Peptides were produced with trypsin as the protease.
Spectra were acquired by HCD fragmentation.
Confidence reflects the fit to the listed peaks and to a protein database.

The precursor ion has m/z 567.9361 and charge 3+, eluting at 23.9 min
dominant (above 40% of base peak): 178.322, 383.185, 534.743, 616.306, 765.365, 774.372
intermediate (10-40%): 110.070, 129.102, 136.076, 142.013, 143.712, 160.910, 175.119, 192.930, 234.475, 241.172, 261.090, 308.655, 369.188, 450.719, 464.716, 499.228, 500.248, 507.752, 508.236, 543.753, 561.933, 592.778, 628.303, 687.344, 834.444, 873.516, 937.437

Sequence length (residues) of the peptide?
15 amino acid residues.

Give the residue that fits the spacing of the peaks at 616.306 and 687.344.
Gap: 71.038 | Match: alanine (A) | Residue mass: 71.037

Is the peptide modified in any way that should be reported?
None.

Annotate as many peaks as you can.
175.119  y1
616.306  y6
308.655  y6^2
687.344  y7
774.372  y8
937.437  y9
500.248  b4
628.303  b5
765.365  b6
383.185  b6^2
464.716  b7^2
508.236  b8^2
543.753  b9^2
592.778  y11-H2O^2
499.228  b8-H2O^2
534.743  b9-H2O^2
561.933  p-H2O^3
110.070  imm. H
136.076  imm. Y

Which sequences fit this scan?
DRLDQHYSAPGESAR
Confidence: 99%
Competing matches: none in contention

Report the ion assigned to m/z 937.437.
The peak at m/z 937.437 is y9: the last 9 residues (YSAPGESAR), charge 1+.

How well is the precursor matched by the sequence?
We calculate m/z 567.9362, so the error is -0.1 ppm.

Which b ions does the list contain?
b4, b5, b6, b7, b8 and b9.

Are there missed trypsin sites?
n = 1; after R2.